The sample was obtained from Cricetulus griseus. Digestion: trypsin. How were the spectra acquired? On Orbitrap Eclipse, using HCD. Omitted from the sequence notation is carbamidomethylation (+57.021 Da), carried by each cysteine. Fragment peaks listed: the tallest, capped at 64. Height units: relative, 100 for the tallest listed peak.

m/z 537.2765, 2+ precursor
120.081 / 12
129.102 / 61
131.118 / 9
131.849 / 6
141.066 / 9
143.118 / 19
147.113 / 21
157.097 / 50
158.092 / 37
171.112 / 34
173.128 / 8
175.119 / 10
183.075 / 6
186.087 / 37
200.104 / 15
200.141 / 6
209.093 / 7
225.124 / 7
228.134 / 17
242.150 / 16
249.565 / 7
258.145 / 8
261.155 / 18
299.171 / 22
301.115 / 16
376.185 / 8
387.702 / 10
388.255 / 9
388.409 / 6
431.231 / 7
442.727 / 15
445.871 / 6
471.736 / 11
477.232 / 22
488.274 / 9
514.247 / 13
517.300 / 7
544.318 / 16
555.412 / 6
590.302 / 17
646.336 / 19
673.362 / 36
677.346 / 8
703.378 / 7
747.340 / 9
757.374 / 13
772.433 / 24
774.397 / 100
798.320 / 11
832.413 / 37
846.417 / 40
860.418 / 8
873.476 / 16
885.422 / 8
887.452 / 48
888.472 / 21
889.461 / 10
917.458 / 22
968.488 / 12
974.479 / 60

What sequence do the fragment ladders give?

Precursor neutral mass is 1072.538 Da (m/z 537.2765, charge state 2+).

We read the y series from the C-terminus, starting from water plus a proton (19.018):
y1 147.113: +128.095 = K
y3 388.255: +241.142 = maybe L/I + Q; order not shown
y4 517.300: +129.045 = E
y5 646.336: +129.036 = E
y7 846.417: +200.081 = maybe A + E; order not shown
y8 917.458: +71.041 = A
y9 974.479: +57.021 = G
Step from the last y ion to MH+: 99.07 = V

Take a proton (1.007) as the start and read the b series from the N-terminus:
b? 157.097: +156.090 = maybe R, or G + V; order not shown
b? 228.134: +71.037 = A
b? 299.171: +71.037 = A

The complement of y 646.336 lies 129.05 from b 299.171: E

These steps get as far as VGAAEEE<gap 241.142>K, leaving the gaps open.

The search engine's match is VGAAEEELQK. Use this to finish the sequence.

241.142 = LQ (calculated 241.143)
Peptide mass: 1072.540 Da (calculated).

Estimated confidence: 0.99
Peak annotations: 129.102 (a2); 974.479 (y9); 157.097 (b2); 846.417 (y7); 917.458 (y8); 299.171 (b4); 147.113 (y1); 646.336 (y5); 228.134 (b3); 200.104 (int GAA); 757.374 (y6-H2O); 388.255 (y3); 258.145 (y2-NH3); 517.300 (y4); 200.141 (a3)
Another precursor seems to contribute: NADVELQQR [z=2] - 175.119 (y1); 186.087 (b2); 301.115 (b3); 544.318 (y4); 673.362 (y5); 772.433 (y6); 887.452 (y7)